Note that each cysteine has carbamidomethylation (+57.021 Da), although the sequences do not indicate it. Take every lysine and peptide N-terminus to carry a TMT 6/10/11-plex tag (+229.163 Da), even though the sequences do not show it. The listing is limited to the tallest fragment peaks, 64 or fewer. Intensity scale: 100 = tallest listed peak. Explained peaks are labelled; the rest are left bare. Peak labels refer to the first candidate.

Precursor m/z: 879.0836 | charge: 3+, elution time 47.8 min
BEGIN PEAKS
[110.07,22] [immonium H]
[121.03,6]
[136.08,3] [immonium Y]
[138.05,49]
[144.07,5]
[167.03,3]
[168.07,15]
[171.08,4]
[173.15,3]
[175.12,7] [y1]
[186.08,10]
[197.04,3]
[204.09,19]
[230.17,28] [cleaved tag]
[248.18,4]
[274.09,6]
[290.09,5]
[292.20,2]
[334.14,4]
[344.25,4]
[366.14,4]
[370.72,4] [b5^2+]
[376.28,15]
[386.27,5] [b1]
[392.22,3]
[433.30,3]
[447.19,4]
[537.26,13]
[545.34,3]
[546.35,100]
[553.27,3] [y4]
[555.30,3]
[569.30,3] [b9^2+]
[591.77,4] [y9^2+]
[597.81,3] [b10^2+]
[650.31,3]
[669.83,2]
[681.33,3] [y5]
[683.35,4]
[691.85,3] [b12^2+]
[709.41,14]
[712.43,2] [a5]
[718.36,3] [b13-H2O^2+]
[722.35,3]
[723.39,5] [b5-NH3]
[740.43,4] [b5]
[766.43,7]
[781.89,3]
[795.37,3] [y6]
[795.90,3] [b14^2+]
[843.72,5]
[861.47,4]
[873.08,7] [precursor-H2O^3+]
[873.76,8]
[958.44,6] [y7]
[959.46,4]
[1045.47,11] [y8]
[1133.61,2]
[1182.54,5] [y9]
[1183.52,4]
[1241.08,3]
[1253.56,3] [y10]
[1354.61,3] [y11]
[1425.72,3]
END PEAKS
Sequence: RPGAEPGNEGSTAHSYNQYSQR, probability 0.99
Theoretical neutral mass: 2634.2374 Da
Precursor mass error: -3.2 ppm
Observed mass: 2634.229 Da

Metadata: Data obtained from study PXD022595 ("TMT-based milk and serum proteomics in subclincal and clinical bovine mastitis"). The sample comes from Bos taurus. Sample conditions: material: serum. Digestion protease: trypsin. Source instrument: Q Exactive.